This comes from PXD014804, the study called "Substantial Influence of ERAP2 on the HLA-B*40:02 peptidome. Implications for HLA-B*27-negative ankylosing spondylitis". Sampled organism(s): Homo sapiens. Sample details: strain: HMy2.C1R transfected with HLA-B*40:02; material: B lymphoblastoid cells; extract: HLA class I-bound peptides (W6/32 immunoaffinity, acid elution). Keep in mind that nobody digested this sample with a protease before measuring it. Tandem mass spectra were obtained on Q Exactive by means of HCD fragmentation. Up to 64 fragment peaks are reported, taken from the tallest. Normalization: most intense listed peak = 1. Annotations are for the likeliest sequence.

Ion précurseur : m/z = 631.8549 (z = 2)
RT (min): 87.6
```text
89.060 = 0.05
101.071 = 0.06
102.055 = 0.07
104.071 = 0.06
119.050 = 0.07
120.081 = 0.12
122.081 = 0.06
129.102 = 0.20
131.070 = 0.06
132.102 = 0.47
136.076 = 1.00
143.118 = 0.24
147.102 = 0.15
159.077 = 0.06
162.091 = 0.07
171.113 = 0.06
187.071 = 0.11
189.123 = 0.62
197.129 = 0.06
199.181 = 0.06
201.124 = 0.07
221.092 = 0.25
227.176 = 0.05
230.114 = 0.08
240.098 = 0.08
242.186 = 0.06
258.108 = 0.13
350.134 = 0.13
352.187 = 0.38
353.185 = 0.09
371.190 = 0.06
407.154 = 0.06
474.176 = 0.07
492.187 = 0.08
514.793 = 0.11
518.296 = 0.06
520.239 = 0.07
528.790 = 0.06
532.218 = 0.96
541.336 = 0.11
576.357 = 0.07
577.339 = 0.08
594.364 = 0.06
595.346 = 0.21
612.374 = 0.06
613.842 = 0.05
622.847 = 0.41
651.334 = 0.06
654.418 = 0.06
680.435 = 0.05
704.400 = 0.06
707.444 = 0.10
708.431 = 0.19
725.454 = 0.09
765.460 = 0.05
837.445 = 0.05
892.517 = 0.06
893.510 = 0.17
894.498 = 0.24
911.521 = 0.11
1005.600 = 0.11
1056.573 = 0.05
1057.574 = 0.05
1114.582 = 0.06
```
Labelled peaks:
101.071 → a1
102.055 → E immonium
132.102 → y1
136.076 → Y immonium
159.077 → internal GE-CO
171.113 → y2-H2O
187.071 → internal GE
189.123 → y2
199.181 → internal LI-CO
221.092 → internal YG
227.176 → internal LI
230.114 → a2
240.098 → b2-H2O
242.186 → internal LK
258.108 → b2
350.134 → internal GEY
352.187 → y3
353.185 → b3-H2O
371.190 → b3
407.154 → internal GEYG
520.239 → y5-H2O
528.790 → b9-H2O 2+
594.364 → b5-H2O
595.346 → b5-NH3
612.374 → b5
622.847 → precursor-H2O 2+
651.334 → y6
707.444 → b6-H2O
708.431 → b6-NH3
725.454 → b6
765.460 → b7-NH3
892.517 → y8
893.510 → b8-H2O
894.498 → b8-NH3
911.521 → b8
1005.600 → y9
1056.573 → b9-H2O
1057.574 → b9-H2O M+1
1114.582 → b10-NH3
Possible sequences:
1) QELKLIGEYGL	0.99
Elemental formula: C58H95N13O18 | Error: +2.7 ppm | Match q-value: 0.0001 | From protein: Small ribosomal subunit protein uS4 (RPS9, P46781) | Precursor neutral mass: 1261.695 Da